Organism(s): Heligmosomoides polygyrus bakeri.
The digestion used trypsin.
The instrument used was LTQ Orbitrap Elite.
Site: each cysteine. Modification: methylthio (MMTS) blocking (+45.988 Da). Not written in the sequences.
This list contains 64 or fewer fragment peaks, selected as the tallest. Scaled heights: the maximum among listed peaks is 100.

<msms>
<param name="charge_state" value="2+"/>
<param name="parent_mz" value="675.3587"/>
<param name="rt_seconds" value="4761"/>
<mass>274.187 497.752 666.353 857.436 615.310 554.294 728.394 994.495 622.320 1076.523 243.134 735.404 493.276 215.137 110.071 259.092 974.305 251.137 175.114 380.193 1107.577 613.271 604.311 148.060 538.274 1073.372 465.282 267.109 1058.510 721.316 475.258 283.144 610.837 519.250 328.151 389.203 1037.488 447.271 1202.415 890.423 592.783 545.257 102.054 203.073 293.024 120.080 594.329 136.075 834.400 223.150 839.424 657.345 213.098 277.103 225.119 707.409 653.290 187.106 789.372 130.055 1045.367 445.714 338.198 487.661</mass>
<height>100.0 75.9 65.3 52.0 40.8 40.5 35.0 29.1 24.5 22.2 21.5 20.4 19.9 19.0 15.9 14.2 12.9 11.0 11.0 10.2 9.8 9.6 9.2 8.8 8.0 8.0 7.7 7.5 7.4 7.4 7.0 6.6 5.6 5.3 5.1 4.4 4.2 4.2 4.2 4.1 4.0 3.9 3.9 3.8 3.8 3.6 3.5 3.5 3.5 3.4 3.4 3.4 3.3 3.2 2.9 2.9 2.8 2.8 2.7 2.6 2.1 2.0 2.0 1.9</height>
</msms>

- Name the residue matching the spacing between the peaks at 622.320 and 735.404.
  That is a gap of 113.084, so it matches leucine or isoleucine (L/I) (residue mass 113.084).

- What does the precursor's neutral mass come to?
  1348.703 Da, the result of (m/z minus 1.00728) times 2.

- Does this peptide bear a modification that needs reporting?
  None.

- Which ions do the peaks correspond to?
  102.054: a1
110.071: imm H
215.137: a2
243.134: b2
267.109: int HE
274.187: y2
380.193: int LHE
465.282: a4
493.276: b4
497.752: y8++
554.294: y9++
594.329: a5
604.311: b5-H2O
610.837: y10++
615.310: y5
622.320: b5
666.353: parent-H2O++
707.409: a6
728.394: y6
735.404: b6
839.424: y7-H2O
857.436: y7
994.495: y8
1058.510: b9-H2O
1076.523: b9
1107.577: y9

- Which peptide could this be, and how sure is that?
  - EILHELPEDVR, probability 99%

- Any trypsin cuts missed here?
  No.

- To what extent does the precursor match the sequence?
  The calculated value is m/z 675.3566, and the resulting error is +3.1 ppm.